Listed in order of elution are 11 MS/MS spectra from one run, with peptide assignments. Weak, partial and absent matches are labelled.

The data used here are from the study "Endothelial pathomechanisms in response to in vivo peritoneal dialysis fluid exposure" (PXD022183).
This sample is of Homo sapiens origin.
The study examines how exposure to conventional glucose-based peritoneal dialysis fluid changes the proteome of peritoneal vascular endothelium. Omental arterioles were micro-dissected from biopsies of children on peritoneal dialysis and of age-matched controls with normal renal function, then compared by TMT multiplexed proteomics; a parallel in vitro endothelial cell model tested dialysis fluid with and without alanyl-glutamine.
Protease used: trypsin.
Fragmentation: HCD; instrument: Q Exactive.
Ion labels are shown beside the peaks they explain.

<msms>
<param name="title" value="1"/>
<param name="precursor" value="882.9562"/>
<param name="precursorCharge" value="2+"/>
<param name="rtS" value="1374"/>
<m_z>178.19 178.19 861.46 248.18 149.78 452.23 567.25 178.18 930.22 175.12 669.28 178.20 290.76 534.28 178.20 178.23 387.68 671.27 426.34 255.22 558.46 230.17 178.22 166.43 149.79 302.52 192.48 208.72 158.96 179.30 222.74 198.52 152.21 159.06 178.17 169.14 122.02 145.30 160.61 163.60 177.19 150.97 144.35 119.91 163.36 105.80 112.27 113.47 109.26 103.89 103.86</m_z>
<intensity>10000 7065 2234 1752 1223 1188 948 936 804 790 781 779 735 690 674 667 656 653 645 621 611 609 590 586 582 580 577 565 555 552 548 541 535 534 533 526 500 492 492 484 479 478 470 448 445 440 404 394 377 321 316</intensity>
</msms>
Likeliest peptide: unassigned

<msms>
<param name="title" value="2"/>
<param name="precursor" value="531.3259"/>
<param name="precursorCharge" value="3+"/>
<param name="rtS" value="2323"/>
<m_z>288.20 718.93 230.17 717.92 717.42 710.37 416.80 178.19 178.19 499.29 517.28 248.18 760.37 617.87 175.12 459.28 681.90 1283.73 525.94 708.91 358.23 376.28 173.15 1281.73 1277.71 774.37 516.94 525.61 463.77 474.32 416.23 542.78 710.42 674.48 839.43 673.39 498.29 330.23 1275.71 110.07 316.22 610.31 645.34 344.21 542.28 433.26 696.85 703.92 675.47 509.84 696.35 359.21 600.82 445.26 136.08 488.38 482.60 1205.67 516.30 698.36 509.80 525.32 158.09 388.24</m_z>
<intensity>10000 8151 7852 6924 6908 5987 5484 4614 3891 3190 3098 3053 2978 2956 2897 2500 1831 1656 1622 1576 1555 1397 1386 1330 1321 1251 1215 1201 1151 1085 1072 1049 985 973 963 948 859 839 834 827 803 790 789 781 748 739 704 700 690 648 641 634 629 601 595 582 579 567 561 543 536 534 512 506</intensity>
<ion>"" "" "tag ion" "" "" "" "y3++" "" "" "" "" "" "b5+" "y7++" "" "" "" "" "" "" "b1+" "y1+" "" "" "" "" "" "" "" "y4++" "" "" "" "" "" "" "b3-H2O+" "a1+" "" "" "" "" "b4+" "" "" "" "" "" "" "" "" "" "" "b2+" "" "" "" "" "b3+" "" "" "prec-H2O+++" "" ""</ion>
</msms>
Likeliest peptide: (+229.16)-QSAEDVK(+229.16)K(+229.16) [0.98]
Protein's organism: Homo sapiens

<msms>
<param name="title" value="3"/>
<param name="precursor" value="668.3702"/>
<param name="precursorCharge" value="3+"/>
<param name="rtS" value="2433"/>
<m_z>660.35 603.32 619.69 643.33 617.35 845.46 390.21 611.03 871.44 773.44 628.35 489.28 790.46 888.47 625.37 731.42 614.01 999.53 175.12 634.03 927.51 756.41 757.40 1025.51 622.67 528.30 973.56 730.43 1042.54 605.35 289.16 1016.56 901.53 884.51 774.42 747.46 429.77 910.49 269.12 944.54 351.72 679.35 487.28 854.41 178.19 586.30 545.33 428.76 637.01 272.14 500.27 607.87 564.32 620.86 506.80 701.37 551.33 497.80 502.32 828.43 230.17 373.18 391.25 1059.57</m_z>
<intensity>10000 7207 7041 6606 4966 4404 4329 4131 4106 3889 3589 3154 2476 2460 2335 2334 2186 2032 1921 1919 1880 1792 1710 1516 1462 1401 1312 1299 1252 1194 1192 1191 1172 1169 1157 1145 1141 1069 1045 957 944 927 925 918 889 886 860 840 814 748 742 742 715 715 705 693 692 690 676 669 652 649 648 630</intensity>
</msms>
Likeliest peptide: unassigned

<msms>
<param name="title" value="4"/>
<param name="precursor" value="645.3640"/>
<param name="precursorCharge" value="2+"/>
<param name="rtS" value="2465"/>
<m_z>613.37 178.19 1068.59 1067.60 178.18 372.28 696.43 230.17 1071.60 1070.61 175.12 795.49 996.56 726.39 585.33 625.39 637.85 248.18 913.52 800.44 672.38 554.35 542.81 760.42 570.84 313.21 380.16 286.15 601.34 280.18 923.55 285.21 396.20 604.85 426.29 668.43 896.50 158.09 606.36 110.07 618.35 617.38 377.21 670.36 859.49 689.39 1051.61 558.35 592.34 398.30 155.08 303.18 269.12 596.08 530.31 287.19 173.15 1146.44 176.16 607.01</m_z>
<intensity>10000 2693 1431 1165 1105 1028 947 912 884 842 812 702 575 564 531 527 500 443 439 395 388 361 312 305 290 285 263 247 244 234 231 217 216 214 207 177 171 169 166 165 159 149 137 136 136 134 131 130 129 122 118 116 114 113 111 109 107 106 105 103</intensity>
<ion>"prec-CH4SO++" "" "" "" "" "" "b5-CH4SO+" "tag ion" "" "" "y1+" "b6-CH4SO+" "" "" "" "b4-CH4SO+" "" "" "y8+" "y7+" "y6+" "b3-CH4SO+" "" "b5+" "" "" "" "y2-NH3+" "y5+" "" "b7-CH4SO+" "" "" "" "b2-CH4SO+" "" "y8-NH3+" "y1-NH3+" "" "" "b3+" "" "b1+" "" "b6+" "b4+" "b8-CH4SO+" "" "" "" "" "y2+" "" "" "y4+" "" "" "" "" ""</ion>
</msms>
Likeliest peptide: (+229.16)-M(+15.99)IQAAVQQR [0.90]
Protein's organism: Homo sapiens

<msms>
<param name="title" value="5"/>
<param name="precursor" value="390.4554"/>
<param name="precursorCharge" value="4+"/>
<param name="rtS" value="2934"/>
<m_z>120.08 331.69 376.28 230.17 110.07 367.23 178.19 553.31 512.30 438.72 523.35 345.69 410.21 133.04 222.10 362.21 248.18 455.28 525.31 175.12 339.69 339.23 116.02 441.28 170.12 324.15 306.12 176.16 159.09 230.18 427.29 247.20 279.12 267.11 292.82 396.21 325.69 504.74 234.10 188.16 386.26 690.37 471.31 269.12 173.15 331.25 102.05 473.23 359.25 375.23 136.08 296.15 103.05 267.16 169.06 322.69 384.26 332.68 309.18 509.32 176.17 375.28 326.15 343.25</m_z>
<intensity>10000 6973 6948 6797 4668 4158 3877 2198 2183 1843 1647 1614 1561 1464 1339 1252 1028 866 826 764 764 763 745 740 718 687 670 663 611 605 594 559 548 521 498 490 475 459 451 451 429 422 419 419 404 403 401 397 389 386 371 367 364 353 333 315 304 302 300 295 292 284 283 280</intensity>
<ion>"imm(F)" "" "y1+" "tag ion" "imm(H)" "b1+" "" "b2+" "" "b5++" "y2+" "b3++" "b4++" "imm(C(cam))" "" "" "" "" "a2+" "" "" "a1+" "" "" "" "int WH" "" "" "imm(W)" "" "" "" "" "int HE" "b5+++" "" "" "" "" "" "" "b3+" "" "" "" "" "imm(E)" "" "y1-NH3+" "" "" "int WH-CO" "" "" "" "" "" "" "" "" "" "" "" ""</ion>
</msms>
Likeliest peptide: (+229.16)-HWHEGC(+57.02)FK(+229.16) [0.99]
Protein's organism: Homo sapiens

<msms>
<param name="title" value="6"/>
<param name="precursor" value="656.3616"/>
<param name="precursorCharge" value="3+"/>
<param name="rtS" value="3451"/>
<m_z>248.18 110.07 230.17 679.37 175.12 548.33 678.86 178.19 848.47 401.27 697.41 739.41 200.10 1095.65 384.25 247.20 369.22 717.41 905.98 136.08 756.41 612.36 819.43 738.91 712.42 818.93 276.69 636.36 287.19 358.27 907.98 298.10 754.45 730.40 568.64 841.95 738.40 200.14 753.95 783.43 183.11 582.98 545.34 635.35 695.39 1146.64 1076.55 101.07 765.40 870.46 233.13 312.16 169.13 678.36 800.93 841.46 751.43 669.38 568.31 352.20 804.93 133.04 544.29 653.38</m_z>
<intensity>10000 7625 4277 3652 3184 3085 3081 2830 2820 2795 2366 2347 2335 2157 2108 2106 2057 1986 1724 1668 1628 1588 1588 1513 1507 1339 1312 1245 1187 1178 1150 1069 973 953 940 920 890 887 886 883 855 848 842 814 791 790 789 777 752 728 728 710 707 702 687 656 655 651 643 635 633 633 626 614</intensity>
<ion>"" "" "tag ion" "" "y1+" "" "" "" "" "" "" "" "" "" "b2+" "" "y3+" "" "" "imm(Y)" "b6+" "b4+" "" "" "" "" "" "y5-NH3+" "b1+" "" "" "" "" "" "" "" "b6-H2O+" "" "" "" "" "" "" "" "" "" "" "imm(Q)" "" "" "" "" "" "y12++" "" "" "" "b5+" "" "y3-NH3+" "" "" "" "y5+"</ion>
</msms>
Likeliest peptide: (+229.16)-GPLDGSPYAQVQRPPR [0.99]
Protein's organism: Homo sapiens

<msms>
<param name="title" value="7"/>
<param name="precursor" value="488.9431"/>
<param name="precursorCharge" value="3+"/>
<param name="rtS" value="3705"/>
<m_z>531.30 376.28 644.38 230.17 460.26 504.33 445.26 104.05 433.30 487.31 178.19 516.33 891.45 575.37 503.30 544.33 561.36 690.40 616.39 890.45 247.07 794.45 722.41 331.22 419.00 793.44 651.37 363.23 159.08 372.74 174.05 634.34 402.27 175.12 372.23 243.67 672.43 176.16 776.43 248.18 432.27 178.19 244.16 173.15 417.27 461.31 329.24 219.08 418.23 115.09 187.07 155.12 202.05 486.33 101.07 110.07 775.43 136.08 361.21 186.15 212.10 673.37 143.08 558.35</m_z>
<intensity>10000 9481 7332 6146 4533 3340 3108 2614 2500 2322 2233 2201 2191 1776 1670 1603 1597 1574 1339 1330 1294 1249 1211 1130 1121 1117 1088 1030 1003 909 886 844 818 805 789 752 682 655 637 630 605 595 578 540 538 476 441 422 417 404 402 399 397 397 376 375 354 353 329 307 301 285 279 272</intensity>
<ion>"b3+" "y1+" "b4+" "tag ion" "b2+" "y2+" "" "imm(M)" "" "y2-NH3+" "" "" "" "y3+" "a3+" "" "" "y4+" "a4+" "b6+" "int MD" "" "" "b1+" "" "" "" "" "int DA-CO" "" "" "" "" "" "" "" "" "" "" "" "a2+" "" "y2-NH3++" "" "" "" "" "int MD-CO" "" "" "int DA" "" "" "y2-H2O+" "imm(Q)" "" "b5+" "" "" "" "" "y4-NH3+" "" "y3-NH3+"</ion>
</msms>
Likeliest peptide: (+229.16)-TEALMDAQK(+229.16) [0.99]
Protein's organism: Homo sapiens

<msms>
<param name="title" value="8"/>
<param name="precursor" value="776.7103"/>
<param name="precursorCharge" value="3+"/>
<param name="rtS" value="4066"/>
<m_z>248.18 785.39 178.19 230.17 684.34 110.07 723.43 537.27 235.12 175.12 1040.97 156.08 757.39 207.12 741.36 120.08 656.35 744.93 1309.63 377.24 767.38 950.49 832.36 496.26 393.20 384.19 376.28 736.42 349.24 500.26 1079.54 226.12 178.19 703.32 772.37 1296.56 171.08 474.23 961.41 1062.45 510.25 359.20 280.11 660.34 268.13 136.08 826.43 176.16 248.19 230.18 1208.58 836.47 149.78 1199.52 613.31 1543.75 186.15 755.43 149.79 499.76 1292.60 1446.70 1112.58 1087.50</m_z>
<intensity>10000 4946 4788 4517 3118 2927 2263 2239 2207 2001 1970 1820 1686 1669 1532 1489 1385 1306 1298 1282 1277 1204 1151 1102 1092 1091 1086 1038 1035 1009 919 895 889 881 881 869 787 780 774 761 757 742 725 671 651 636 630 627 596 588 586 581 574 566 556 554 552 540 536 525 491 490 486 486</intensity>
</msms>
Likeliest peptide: unknown

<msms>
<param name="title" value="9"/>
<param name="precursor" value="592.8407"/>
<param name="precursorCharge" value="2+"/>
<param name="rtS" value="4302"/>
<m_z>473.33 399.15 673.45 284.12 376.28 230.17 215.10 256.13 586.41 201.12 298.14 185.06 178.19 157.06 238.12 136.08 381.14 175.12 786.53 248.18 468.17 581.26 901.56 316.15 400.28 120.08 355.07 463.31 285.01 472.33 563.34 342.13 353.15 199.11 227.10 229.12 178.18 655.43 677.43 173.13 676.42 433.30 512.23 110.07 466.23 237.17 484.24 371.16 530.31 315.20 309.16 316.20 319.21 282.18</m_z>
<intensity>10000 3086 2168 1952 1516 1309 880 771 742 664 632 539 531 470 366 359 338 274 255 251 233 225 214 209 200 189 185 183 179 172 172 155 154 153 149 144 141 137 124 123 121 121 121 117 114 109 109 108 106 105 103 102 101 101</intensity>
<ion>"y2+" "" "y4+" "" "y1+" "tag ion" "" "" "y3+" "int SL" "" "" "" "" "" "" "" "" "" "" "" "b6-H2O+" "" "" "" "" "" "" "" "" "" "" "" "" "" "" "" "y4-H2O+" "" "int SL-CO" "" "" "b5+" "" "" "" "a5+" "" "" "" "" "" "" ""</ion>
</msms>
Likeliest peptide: (+42.01)-DLGSPSLPK(+229.16) [0.55]

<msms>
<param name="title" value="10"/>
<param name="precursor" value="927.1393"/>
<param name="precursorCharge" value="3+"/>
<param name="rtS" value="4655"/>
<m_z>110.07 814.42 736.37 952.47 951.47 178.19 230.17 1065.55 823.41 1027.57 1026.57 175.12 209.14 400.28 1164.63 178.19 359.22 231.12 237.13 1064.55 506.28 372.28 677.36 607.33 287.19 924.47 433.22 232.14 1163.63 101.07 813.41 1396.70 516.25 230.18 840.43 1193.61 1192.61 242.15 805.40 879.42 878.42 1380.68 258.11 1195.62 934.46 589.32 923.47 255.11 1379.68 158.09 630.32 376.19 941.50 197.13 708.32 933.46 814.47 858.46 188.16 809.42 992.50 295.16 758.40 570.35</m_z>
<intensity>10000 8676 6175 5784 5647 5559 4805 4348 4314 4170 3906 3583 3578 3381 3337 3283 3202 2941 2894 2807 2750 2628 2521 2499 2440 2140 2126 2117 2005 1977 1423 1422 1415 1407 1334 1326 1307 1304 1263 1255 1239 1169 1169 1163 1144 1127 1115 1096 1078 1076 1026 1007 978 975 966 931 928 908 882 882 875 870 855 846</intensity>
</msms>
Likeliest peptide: unidentified

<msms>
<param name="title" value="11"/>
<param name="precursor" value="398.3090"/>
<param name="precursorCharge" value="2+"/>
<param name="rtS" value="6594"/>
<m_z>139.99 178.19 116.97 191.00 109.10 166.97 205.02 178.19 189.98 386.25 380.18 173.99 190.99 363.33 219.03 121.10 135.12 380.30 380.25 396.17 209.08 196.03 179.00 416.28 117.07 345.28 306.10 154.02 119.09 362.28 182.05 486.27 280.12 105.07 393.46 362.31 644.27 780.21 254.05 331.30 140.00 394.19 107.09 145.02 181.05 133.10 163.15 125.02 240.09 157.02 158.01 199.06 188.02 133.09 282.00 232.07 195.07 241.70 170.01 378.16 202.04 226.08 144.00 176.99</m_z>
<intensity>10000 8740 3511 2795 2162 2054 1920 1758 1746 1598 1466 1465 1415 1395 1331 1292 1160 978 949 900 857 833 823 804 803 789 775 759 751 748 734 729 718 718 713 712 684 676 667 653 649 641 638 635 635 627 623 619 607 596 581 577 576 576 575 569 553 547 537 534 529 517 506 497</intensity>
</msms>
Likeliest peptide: none found